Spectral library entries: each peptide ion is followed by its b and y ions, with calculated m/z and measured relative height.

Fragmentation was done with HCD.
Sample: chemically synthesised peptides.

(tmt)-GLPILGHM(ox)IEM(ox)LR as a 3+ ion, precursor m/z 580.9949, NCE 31
175.12(16) [y(1)]; 287.19(3) [b(1)]; 288.20(3) [y(2)]; 400.28(61) [b(2)]; 435.24(7) [y(3)]; 459.29(74) [b(7)^2+]; 481.23(52) [y(7)^2+]; 497.33(5) [b(3)];
509.74(35) [y(8)^2+]; 532.81(56) [b(8)^2+]; 564.28(26) [y(4)]; 566.29(13) [y(9)^2+]; 589.35(13) [b(9)^2+]; 610.41(93) [b(4)]; 653.87(12) [b(10)^2+]; 671.35(4) [y(11)^2+];
677.37(46) [y(5)]; 723.50(40) [b(5)]; 727.39(9) [b(11)^2+]; 727.90(7) [y(12)^2+]; 780.52(100) [b(6)]; 824.40(34) [y(6)]; 917.58(4) [b(7)]; 1018.48(10) [y(8)];
1131.56(3) [y(9)]

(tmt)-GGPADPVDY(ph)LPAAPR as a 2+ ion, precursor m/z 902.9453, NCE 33
175.12(5) [y(1)]; 272.17(24) [y(2)]; 287.19(7) [b(1)]; 343.21(20) [y(3)]; 344.21(12) [b(2)]; 414.25(1) [y(4)]; 511.30(13) [y(5)]; 512.30(8) [b(4)];
624.38(2) [y(6)]; 627.33(100) [b(5)]; 823.45(3) [b(7)]; 867.41(12) [y(7)]; 938.48(9) [b(8)]; 982.44(2) [y(8)]; 1178.56(36) [y(10)]; 1181.51(2) [b(9)];
1293.59(2) [y(11)]; 1294.59(5) [b(10)]; 1461.68(2) [y(13)]; 1462.68(3) [b(12)]; 1533.72(3) [b(13)]

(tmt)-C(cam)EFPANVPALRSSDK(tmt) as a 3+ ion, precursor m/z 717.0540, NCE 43
376.28(76) [y(1)]; 390.20(62) [b(1)]; 411.24(2) [y(5)^2+]; 467.78(1) [y(6)^2+]; 519.24(100) [b(2)]; 551.82(7) [y(8)^2+]; 578.33(10) [y(3)]; 601.36(2) [y(9)^2+];
665.37(22) [y(4)]; 666.31(69) [b(3)]; 693.90(2) [y(11)^2+]; 742.43(11) [y(12)^2+]; 763.36(6) [b(4)]; 815.96(4) [y(13)^2+]; 834.40(18) [b(5)]; 887.44(4) [b(14)^2+];
948.44(27) [b(6)]; 1047.51(6) [b(7)]; 1102.64(7) [y(8)]; 1386.79(2) [y(11)]; 1483.84(3) [y(12)]

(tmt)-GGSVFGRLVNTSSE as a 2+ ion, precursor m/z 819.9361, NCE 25
148.06(8) [y(1)]; 235.09(16) [y(2)]; 287.19(14) [b(1)]; 322.12(12) [y(3)]; 344.21(9) [b(2)]; 423.17(12) [y(4)]; 431.25(15) [b(3)]; 445.76(12) [b(7)^2+];
502.30(16) [b(8)^2+]; 530.31(15) [b(4)]; 537.22(17) [y(5)]; 551.83(29) [b(9)^2+]; 608.85(26) [b(10)^2+]; 659.38(48) [b(11)^2+]; 677.38(20) [b(5)]; 702.89(81) [b(12)^2+];
746.41(100) [b(13)^2+]; 962.49(7) [y(9)]; 1102.66(7) [b(9)]; 1109.56(15) [y(10)]

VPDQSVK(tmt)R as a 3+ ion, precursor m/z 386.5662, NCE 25
175.12(5) [y(1)]; 197.13(32) [b(2)]; 312.16(10) [b(3)]; 359.74(2) [y(4)^2+]; 423.77(21) [y(5)^2+]; 481.29(38) [y(6)^2+]; 529.81(100) [y(7)^2+]

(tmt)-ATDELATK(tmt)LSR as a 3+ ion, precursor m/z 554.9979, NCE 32
175.12(30) [y(1)]; 262.15(2) [y(2)]; 301.21(7) [b(1)]; 375.24(5) [y(3)]; 402.26(3) [b(2)]; 417.27(4) [y(5)^2+]; 452.79(6) [y(6)^2+]; 509.33(49) [y(7)^2+];
517.28(59) [b(3)]; 573.86(100) [y(8)^2+]; 631.37(10) [y(9)^2+]; 644.88(40) [b(8)^2+]; 646.32(60) [b(4)]; 681.89(23) [y(10)^2+]; 701.42(25) [b(9)^2+]; 744.94(65) [b(10)^2+];
759.41(24) [b(5)]; 830.45(10) [b(6)]; 833.54(5) [y(5)]; 904.58(6) [y(6)]

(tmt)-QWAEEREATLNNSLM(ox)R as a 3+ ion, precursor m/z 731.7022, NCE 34
175.12(66) [y(1)]; 358.23(52) [b(1)]; 515.27(28) [b(6)^2+]; 522.27(3) [y(4)]; 544.31(22) [b(2)]; 579.79(15) [b(7)^2+]; 615.35(38) [b(3)]; 636.31(6) [y(5)];
660.84(12) [y(11)^2+]; 665.83(18) [b(9)^2+]; 725.36(52) [y(12)^2+]; 744.39(100) [b(4)]; 750.36(9) [y(6)]; 779.40(26) [b(11)^2+]; 825.40(3) [y(14)^2+]; 836.42(25) [b(12)^2+];
863.44(5) [y(7)]; 873.43(20) [b(5)]; 879.93(34) [b(13)^2+]; 918.44(6) [y(15)^2+]; 936.48(17) [b(14)^2+]; 964.49(6) [y(8)]; 1009.99(8) [b(15)^2+]; 1035.53(5) [y(9)]

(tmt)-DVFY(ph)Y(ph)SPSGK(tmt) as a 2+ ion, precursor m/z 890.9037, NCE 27
345.20(95) [b(1)]; 376.28(46) [y(1)]; 433.30(54) [y(2)]; 444.27(100) [b(2)]; 520.33(8) [y(3)]; 591.33(44) [b(3)]; 617.38(71) [y(4)]; 704.41(21) [y(5)];
834.36(22) [b(4)]; 947.44(18) [y(6)]; 1077.39(16) [b(5)]; 1164.43(28) [b(6)]; 1190.47(21) [y(7)]; 1337.54(38) [y(8)]; 1348.51(9) [b(8)]; 1405.53(5) [b(9)];
1436.61(37) [y(9)]

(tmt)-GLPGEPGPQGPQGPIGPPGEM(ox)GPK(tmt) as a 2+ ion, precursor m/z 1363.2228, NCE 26
400.28(44) [b(2)]; 530.35(22) [y(3)]; 677.39(11) [y(4)]; 683.39(100) [b(5)]; 837.47(11) [b(7)]; 1022.03(67) [y(19)^2+]; 1057.55(33) [y(8)]; 1062.58(22) [b(9)];
1114.58(44) [y(9)]; 1163.59(67) [y(22)^2+]; 1324.71(11) [y(11)]; 1344.71(11) [b(12)]; 1381.73(11) [y(12)]; 1611.87(11) [b(15)]

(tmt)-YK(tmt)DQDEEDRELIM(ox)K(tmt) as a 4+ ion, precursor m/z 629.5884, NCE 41
375.75(8) [b(2)^2+]; 376.28(31) [y(1)]; 393.23(14) [b(1)]; 433.26(100) [b(3)^2+]; 497.29(13) [b(4)^2+]; 517.82(4) [y(6)^2+]; 523.31(12) [y(2)]; 546.61(15) [b(9)^3+];
554.81(72) [b(5)^2+]; 575.33(2) [y(7)^2+]; 589.62(11) [b(10)^3+]; 619.33(30) [b(6)^2+]; 627.32(8) [b(11)^3+]; 636.40(6) [y(3)]; 665.01(5) [b(12)^3+]; 683.85(30) [b(7)^2+];
704.37(3) [y(9)^2+]; 741.36(53) [b(8)^2+]; 749.48(2) [y(4)]; 819.41(2) [b(9)^2+]; 865.52(6) [b(3)]; 883.93(5) [b(10)^2+]; 940.48(6) [b(11)^2+]; 997.02(3) [b(12)^2+];
1062.06(8) [y(13)^2+]; 1070.54(31) [b(13)^2+]; 1481.72(2) [b(8)]

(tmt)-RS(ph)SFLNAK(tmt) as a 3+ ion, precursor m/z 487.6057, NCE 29
193.64(4) [b(1)^2+]; 277.14(47) [b(2)^2+]; 281.18(4) [y(3)^2+]; 320.65(10) [b(3)^2+]; 376.28(37) [y(1)]; 394.19(57) [b(4)^2+]; 447.31(69) [y(2)]; 450.73(79) [b(5)^2+];
507.75(51) [b(6)^2+]; 543.27(10) [b(7)^2+]; 561.36(100) [y(3)]; 674.44(33) [y(4)]; 821.51(9) [y(5)]; 900.45(2) [b(5)]; 908.54(13) [y(6)]

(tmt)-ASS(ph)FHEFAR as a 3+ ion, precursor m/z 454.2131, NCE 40
175.12(68) [y(1)]; 246.16(14) [y(2)]; 301.21(35) [b(1)]; 330.17(29) [y(5)^2+]; 388.24(6) [b(2)]; 393.22(63) [y(3)]; 522.27(100) [y(4)]; 659.33(17) [y(5)]